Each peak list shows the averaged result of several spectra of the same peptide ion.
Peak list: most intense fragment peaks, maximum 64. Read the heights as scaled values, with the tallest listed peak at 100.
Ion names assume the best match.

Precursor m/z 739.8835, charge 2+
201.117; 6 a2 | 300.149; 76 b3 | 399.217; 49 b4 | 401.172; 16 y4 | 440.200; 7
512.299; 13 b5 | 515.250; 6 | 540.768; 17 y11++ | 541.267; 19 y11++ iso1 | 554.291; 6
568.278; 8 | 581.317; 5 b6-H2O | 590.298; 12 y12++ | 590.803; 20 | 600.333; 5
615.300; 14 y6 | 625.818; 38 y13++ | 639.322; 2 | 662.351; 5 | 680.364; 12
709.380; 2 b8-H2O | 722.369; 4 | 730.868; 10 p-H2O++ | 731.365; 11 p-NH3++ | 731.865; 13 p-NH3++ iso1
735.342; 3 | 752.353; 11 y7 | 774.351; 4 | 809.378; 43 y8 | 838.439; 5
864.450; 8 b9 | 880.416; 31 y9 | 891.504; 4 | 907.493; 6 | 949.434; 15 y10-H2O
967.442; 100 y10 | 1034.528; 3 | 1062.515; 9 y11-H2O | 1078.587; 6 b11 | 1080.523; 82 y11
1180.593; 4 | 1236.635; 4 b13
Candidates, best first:
- DLAVLSAGHTIGTSH - 0.99
Modified residues: none
Chemical formula: C63H103N19O22
Matched intensity: 85%
Residues the ladder does not order: D1-L2, T10-I11, G12-T13, S14-H15

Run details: The sample derives from Zea mays. Fragmentation | CID.